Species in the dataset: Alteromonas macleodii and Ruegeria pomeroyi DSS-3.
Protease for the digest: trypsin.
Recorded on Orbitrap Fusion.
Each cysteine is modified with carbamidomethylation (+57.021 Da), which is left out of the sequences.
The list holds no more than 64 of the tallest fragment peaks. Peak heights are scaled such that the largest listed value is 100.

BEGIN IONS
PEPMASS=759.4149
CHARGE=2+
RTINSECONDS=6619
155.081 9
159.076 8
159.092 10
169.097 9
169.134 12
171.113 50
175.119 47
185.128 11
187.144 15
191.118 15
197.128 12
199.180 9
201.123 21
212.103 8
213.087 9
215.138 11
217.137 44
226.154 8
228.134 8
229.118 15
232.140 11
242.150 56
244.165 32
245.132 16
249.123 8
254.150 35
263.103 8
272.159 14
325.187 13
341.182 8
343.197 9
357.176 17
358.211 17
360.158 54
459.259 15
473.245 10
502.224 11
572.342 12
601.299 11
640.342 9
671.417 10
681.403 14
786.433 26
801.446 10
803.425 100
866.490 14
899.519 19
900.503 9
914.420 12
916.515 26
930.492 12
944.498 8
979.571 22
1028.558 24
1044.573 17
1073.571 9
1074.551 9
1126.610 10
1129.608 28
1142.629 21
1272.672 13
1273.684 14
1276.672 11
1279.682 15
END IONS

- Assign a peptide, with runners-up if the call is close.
  GIAFTEIDVLTNPK
Confidence: 0.99
Alternatives: none found

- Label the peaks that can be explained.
  b2 at 171.113, y2-H2O at 226.154, b3 at 242.150, y2 at 244.165, y3-NH3 at 341.182, y3 at 358.211, y4 at 459.259, y5 at 572.342, b6-H2O at 601.299, y6 at 671.417, y7 at 786.433, y8 at 899.519, y9 at 1028.558, y10 at 1129.608, b11-H2O at 1142.629, y11 at 1276.672

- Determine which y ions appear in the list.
  y2, y3, y4, y5, y6, y7, y8, y9, y10 and y11.

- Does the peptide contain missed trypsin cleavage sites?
  Missed sites: 0.

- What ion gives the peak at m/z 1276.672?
  Ion: y11. m/z: 1276.672. Corresponds to the last 11 residues (FTEIDVLTNPK), charge 1+.